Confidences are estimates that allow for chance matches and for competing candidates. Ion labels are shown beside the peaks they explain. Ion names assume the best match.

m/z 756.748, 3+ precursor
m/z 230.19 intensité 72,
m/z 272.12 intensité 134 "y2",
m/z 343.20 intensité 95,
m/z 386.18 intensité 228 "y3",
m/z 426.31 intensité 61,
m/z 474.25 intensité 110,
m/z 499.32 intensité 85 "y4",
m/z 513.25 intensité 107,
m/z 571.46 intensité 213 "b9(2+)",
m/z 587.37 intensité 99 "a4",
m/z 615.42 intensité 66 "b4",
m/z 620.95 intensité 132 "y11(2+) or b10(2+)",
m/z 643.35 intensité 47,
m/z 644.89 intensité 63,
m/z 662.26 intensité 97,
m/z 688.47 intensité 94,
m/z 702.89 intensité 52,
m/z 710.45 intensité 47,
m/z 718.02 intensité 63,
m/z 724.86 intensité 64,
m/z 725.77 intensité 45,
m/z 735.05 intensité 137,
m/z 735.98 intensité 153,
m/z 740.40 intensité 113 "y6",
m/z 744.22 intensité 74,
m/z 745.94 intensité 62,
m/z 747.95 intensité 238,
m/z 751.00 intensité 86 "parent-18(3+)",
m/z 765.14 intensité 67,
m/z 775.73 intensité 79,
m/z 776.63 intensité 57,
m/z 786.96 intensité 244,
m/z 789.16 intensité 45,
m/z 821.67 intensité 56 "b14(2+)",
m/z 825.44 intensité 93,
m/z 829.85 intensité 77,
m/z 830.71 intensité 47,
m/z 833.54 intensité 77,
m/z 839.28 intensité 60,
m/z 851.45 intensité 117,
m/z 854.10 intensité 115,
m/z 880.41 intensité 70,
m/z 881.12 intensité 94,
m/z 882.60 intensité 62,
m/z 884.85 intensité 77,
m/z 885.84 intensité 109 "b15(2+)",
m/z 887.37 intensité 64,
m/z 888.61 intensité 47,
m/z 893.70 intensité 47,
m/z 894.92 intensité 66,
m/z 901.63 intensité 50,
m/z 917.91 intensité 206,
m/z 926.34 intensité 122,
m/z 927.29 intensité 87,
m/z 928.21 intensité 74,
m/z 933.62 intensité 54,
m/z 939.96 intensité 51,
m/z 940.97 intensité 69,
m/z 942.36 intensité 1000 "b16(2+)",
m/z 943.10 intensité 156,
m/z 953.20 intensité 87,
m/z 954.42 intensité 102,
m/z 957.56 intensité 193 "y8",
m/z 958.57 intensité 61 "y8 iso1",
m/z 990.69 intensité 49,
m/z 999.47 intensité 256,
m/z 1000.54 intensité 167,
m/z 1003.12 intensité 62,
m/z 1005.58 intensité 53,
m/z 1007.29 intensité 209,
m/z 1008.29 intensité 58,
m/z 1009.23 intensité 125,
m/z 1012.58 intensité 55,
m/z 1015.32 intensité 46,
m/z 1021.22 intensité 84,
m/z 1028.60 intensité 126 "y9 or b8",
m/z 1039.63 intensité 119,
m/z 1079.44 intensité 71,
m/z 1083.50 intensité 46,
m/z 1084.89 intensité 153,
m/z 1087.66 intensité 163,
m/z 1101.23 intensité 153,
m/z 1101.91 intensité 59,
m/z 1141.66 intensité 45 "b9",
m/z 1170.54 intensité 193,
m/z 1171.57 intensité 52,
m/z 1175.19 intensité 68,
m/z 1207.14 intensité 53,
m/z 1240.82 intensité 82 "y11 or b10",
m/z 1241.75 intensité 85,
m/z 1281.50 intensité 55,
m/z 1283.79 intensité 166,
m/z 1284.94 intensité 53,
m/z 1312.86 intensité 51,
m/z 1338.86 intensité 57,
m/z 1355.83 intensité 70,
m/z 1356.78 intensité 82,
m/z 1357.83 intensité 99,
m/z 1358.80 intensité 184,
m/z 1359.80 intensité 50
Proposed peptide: [TMT6plex]-GLSQPTTNLVAGC[Carbamidomethyl]LQLNPR
Confidence: probable
Runners-up: none
Modified residues: a TMT 6/10/11-plex tag on the N-terminus and carbamidomethylation on C13
Matched intensity: 27%
Protein: Neurogenic differentiation factor 1 (NEUROD1, Q13562)
Residues: 175-193
Species: Homo sapiens
Precursor neutral mass: 2267.222 Da
Residues whose order the peaks leave open: G1-Q4, P5-L9, V10-A11, G12-C13, P18-R19

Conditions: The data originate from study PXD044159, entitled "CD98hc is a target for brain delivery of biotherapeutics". The biological material was derived from Homo sapiens. The digestion used trypsin. Run on Orbitrap Fusion, fragmented with CID. Fragment m/z values are accurate only to about 0.5.